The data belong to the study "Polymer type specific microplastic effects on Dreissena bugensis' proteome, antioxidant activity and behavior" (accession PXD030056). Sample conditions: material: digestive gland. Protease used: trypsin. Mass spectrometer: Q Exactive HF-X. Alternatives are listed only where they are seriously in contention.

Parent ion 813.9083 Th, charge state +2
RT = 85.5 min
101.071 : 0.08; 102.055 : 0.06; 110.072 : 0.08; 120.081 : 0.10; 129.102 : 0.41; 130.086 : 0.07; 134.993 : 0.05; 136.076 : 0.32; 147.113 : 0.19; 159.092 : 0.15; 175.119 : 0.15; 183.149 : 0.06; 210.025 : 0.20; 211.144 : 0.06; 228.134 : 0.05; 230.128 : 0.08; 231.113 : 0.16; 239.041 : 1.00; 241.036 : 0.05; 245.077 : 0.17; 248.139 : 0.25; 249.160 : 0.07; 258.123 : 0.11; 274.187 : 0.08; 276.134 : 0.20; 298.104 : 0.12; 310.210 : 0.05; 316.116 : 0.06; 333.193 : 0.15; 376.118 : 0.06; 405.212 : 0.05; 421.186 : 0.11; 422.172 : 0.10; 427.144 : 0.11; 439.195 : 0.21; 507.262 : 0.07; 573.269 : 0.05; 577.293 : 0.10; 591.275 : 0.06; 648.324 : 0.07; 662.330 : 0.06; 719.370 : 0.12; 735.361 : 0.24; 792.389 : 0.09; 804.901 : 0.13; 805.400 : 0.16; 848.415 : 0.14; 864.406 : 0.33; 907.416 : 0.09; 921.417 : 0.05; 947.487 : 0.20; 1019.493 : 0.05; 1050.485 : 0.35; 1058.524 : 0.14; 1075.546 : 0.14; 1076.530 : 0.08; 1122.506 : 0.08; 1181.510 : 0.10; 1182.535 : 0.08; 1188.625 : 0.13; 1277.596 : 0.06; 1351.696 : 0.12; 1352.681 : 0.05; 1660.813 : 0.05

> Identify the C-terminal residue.
Lysine [K].

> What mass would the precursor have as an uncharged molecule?
1625.802 Da. Working: subtract the proton mass 1.00728 from the m/z, then multiply by 2.

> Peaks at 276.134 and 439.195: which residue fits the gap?
Subtraction gives 163.061, which matches the residue mass of tyrosine (Y) (163.063).

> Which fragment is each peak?
m/z 147.113: y1
m/z 333.193: y2
m/z 591.275: y4
m/z 719.370: y5
m/z 848.415: y6
m/z 947.487: y7
m/z 1075.546: y8
m/z 1188.625: y9
m/z 1351.696: y10
m/z 276.134: b2
m/z 439.195: b3
m/z 129.102: y1-H2O
m/z 130.086: y1-NH3
m/z 573.269: y4-H2O
m/z 1058.524: y8-NH3
m/z 258.123: b2-H2O
m/z 421.186: b3-H2O
m/z 422.172: b3-NH3
m/z 662.330: b5-H2O
m/z 1277.596: b10-NH3
m/z 101.071: a1
m/z 248.139: a2
m/z 804.901: p-H2O++
m/z 805.400: p-NH3++
m/z 228.134: internal-QV
m/z 405.212: internal-YIQ
m/z 102.055: immonium E
m/z 120.081: immonium F
m/z 136.076: immonium Y
m/z 159.092: immonium W

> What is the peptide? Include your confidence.
QFYIQVEKEEWK
Confidence: confident
Close rivals: none

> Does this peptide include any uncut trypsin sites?
1 found, after K8.

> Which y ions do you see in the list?
y1, y2, y4, y5, y6, y7, y8, y9 and y10.

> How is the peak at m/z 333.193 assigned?
The peak at m/z 333.193 is assigned to y2, which represents the last 2 residues (WK), charge 1+.

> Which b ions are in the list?
b2 and b3.